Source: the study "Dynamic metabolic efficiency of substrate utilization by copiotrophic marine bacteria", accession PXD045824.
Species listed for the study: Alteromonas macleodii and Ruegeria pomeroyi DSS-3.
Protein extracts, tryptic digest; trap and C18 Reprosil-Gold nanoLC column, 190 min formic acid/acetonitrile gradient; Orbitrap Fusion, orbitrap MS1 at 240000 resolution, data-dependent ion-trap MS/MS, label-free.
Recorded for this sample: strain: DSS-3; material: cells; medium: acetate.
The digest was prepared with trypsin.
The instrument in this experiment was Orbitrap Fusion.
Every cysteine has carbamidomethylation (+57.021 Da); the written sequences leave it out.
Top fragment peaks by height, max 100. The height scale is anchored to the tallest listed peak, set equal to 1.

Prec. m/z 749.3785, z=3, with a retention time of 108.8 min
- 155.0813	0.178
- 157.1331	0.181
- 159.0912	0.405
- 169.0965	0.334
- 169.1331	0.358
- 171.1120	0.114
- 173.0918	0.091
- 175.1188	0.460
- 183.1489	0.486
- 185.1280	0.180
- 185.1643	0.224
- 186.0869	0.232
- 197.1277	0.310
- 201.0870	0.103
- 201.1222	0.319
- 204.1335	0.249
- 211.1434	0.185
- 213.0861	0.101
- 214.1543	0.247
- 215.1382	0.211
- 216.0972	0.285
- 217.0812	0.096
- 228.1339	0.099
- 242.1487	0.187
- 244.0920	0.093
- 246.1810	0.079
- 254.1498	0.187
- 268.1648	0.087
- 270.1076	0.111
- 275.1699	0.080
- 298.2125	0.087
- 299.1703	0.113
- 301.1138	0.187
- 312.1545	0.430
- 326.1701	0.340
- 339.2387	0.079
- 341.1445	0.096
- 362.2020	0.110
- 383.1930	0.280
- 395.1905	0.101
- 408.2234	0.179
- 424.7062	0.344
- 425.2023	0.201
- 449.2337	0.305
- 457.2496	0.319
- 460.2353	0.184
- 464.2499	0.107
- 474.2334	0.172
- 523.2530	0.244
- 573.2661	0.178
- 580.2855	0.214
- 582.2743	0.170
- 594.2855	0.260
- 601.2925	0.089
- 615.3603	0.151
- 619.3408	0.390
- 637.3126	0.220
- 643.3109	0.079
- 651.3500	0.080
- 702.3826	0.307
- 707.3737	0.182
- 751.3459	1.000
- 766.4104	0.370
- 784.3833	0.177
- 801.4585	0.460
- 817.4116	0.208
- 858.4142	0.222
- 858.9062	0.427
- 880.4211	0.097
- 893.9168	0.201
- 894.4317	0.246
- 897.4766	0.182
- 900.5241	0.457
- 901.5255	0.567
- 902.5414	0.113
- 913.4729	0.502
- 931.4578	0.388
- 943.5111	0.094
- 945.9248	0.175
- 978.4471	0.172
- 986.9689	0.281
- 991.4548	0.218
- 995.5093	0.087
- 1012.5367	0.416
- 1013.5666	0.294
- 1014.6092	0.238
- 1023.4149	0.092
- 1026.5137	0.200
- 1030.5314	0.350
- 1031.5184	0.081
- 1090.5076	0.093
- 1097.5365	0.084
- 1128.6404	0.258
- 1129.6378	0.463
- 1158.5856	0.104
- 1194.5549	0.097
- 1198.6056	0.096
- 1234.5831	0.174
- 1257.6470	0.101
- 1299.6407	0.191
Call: SANHAVGNPVDTAVFFGLSGTGK (confidence 0.99)
Chemical formula: C99H152N28O32; Calculated mass: 2245.1127 Da; Explained intensity: 28%; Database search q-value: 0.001; Source protein: Phosphoenolpyruvate carboxykinase (ATP) (pckA, Q5LVJ2); Precursor neutral mass: 2245.114 Da; Peptide ends: one end was not made by the enzyme
Assigned peaks:
173.0918,y4-NH3 2+
204.1335,y2
216.0972,int(GTG)
228.1339,int(AVG)
312.1545,int(PVD)
362.2020,y4
424.7062,b9 2+
449.2337,y5
457.2496,y9 2+
474.2334,b10 2+
573.2661,b12-H2O 2+
580.2855,b6
582.2743,b12 2+
619.3408,y7
637.3126,b7
751.3459,b8
766.4104,y8
913.4729,y9
995.5093,y10-NH3
1012.5367,y10
1234.5831,b13
1299.6407,y13